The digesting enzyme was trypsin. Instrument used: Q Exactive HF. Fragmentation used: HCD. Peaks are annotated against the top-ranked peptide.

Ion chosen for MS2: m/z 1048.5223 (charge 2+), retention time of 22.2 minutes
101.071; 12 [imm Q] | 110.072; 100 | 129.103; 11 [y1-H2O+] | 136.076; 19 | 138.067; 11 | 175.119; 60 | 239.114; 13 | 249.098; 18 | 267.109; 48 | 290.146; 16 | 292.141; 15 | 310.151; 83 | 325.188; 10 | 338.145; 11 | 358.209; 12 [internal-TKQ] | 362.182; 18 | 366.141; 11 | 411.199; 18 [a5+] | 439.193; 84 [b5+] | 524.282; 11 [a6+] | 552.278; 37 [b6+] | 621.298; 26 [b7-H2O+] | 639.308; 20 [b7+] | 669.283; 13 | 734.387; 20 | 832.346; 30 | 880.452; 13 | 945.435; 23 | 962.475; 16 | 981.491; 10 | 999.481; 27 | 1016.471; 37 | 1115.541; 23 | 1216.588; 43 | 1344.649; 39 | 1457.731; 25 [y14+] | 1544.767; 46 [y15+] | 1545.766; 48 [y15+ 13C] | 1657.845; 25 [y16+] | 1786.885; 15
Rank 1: [Formyl]-ANGAPISQGVDTANPTKQGNK (long shot, 30%)
Neutral mass: 2095.030 Da